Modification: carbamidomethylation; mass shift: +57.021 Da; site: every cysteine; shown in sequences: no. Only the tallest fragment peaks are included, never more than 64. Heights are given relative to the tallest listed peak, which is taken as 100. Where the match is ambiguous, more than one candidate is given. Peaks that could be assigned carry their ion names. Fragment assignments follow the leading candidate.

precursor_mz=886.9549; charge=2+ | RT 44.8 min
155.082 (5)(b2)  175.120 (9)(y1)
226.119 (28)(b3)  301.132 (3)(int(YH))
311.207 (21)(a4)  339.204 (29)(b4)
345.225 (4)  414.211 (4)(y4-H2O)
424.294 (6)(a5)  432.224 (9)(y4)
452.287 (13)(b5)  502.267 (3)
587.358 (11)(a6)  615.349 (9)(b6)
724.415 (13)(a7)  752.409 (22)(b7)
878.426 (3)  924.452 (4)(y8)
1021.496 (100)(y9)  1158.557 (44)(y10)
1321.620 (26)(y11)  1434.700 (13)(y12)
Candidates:
1. PGAILYHPYISEAGER (99%)
Modified residues: none; Formula: C81H121N21O24; Precursor mass error: +3.3 ppm; Bonds covered: 9 of 15; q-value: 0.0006; Protein: Erythritol kinase (eryA, Q2YIQ1); Species: Brucella abortus; Measured neutral mass: 1771.895 Da

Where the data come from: organism=Brucella abortus. Cells were washed, sonicated in lysis buffer, then proteins were reduced, alkylated and trypsin-digested in solution. Nano-LC C18, 195 min gradient, Q Exactive HF, data-dependent top-15 HCD, label-free quantification with Proteome Discoverer/SEQUEST. Experimental condition: strain: 104-M; material: cells. Peptides were produced with trypsin as the protease.